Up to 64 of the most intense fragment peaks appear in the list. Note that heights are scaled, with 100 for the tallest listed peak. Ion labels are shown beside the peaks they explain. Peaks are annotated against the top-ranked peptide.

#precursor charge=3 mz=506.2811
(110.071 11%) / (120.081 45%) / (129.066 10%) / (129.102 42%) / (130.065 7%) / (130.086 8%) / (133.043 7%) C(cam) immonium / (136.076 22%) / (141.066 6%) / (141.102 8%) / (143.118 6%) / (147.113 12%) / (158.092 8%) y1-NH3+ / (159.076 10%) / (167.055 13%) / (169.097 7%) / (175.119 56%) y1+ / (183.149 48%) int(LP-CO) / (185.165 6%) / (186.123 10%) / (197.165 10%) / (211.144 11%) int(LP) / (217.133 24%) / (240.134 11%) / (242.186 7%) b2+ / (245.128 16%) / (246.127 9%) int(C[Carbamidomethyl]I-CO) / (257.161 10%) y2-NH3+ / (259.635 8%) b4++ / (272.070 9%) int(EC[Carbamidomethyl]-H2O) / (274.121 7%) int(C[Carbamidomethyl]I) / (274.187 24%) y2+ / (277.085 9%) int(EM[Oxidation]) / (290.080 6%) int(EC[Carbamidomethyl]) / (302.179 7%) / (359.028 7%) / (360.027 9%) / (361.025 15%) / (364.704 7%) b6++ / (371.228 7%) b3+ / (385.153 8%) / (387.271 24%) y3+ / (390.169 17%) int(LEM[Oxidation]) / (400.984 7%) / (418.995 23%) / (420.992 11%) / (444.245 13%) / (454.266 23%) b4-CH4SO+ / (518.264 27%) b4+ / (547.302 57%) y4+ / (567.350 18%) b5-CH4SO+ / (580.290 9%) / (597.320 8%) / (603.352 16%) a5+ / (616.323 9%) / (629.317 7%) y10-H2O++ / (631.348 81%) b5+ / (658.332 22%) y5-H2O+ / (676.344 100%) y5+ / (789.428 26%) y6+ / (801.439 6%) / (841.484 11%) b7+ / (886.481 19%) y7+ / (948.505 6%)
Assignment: KLEM[Oxidation]LPIEC[Carbamidomethyl]IVR
Confidence in the match: 99%
Formula: C66H117N17O19S2
Calculated monoisotopic mass: 1515.8153 Da
Mass error: +4.1 ppm
Intensity explained: 62%
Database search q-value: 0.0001
From protein: Phosphoribosylaminoimidazole-succinocarboxamide synthase (purC, C7GDM8)
Observed mass: 1515.821 Da
Residues whose order the peaks leave open: K1-L2

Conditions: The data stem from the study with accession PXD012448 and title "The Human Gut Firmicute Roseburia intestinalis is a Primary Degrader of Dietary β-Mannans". Sample species: Roseburia intestinalis L1-82. Recorded for this sample: strain: L1-82; genome: PRJNA30005; medium: YCFA with 0.5% glucose; time: mid-exponential phase. Protease for the digest: trypsin. Recorded with HCD fragmentation (instrument: Q Exactive).